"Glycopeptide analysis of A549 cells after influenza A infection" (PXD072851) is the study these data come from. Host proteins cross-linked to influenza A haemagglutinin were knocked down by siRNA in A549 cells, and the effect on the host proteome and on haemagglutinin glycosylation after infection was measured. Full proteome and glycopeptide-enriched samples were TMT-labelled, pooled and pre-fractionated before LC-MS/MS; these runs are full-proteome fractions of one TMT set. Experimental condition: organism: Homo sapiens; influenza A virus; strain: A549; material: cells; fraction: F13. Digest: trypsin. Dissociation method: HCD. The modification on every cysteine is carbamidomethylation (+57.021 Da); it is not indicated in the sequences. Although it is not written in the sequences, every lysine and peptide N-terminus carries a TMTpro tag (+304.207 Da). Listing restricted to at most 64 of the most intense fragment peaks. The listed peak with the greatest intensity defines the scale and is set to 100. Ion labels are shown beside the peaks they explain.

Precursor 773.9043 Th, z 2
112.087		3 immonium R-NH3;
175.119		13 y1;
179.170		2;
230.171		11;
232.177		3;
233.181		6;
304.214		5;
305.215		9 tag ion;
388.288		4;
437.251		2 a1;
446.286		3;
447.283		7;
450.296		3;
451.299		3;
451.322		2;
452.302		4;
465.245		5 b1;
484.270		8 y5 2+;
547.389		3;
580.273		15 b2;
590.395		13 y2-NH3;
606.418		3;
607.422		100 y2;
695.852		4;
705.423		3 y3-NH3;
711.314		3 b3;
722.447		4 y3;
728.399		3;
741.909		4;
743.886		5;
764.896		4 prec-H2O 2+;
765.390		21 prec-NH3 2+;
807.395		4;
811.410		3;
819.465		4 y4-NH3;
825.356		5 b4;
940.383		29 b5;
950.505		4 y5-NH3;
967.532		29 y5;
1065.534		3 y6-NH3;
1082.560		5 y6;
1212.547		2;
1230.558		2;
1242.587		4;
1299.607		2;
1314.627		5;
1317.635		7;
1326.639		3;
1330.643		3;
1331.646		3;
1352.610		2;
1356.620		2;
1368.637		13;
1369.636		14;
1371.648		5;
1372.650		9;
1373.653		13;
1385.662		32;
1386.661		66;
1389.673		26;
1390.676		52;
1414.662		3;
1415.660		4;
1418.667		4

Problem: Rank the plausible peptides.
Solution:
  CDMNDKR	0.99

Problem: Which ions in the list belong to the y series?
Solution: y1, y2, y3, y5 and y6.

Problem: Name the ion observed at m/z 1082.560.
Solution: At m/z 1082.560 the ion is y6, which denotes the last 6 residues (DMNDKR), charge 1+.

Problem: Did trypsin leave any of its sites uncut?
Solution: The chain stayed uncut after K6, which makes 1.